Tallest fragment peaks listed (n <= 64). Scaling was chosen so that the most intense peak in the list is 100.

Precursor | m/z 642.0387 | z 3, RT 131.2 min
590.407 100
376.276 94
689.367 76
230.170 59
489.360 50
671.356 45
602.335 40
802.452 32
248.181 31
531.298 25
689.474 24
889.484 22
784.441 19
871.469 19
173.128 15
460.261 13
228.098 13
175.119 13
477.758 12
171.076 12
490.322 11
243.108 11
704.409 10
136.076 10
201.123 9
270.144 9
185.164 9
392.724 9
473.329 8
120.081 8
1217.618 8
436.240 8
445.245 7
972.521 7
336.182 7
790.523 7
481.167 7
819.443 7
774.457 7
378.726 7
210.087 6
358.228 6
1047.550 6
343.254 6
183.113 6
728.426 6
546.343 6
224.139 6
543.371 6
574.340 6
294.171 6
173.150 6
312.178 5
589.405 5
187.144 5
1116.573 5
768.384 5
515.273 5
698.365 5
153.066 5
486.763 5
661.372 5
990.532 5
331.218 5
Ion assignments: int SL-CO 173.13, int SL-H2O 183.11, int SL 201.12, whole tag 230.17, b1 331.22, y1 376.28, b2 460.26, y2 489.36, b3 531.30, a4 574.34, y3 590.41, b4 602.34, a5 661.37, b5-H2O 671.36, b5 689.37, y4 689.47, a6 774.46, b6-H2O 784.44, y5 790.52, b6 802.45, b7-H2O 871.47, b7 889.48, b8-H2O 972.52, b8 990.53, b9 1047.55, b10-H2O 1116.57, b11-H2O 1217.62
Ranked matches:
- (+229.16)-TEAASLSTGSTVTIK(+229.16) [99%]
Modified residues: a TMT 6/10/11-plex tag on the N-terminus and a TMT 6/10/11-plex tag on K15 | Theoretical neutral mass: 1923.0930 Da | Mass error: +0.7 ppm | Backbone bonds with an ion: 14 of 14 | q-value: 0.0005 | Protein: Galectin-10 (CLC, Q05315) | Residues: 9-23 | Species: Homo sapiens | Observed mass: 1923.094 Da | Residues whose order the peaks leave open: none

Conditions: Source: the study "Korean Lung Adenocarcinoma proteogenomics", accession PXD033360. The sample analysed here came from Homo sapiens. Sample conditions: material: lung tissue; clinical group: never-smoker lung adenocarcinoma without EGFR or ALK alteration; extract: tryptic peptides, high-pH reversed-phase fraction, global proteome; fraction: 20. The protease used was trypsin. Fragmentation: HCD; instrument: Q Exactive.